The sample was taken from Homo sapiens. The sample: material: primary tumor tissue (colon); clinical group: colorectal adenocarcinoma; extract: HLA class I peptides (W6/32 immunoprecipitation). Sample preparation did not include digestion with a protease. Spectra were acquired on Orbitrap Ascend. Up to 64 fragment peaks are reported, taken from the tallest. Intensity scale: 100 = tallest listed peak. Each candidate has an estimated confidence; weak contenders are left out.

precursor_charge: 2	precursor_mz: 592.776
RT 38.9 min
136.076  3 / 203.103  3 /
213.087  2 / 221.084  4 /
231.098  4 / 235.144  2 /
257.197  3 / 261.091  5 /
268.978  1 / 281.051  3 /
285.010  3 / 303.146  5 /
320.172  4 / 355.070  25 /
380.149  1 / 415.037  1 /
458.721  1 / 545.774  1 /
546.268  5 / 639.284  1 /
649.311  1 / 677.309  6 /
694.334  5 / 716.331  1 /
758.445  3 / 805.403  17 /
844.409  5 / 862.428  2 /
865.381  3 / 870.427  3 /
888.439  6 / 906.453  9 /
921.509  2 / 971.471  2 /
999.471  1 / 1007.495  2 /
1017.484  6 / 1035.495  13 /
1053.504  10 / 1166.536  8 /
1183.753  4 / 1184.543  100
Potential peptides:
1. YRPEMKTEM [99%]
Modified residues: none | Formula: C50H81N13O16S2 | Calculated monoisotopic mass: 1183.5366 Da | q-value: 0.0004 | Protein's organism: Homo sapiens
Assigned peaks: y3 = 380.149, y5 = 639.284, y7 = 865.381, b2 = 320.172, b4 = 546.268, b5 = 677.309, b6 = 805.403, b7 = 906.453, b8 = 1035.495, y2-H2O = 261.091, b2-NH3 = 303.146, b7-H2O = 888.439, b8-H2O = 1017.484, a5 = 649.311, a8 = 1007.495, precursor = 1184.543, internal PEMKTE = 716.331, imm(Y) = 136.076